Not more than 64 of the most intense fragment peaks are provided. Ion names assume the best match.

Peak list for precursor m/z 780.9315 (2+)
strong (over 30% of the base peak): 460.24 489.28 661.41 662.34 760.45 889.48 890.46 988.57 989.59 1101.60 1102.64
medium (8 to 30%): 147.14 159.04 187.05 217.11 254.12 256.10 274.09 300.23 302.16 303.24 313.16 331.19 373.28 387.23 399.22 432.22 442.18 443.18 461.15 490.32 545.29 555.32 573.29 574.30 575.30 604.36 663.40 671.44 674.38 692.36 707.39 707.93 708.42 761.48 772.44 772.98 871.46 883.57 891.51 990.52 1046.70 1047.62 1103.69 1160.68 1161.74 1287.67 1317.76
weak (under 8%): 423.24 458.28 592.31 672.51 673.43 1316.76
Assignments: 147.14: y1 +K; 671.44: y6; 883.57: y8 +IV; 442.18: y8(2+); 1160.68: y10 +NY; 1316.76: y12 +GV; 707.39: y13(2+) +P; 302.16: b3 +FPG; 661.41: b6-NH3; 217.11: a2; 274.09: a3; 373.28: a4; 1046.70: y9 or b9; 662.34: b6-NH3 13C; 1161.74: y10 13C
Interpretation: FPGVNYIVRPDGVK
Posterior probability: 0.99
Theoretical neutral mass: 1559.8460 Da
Mass error: +1.6 ppm
Matched intensity: 23%
Cleavages seen: 7 of 13
Taxon: Nitrosopumilus maritimus
Measured neutral mass: 1559.848 Da
Order taken from the database: N5-Y6, I7-V8, R9-V13

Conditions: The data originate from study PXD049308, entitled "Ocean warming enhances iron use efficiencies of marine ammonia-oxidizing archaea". The biological material was derived from Nitrosopumilus maritimus SCM1. The peptides come from proteins digested with trypsin. Spectrometer: Orbitrap Fusion. Fragment tolerance: 0.5 m/z.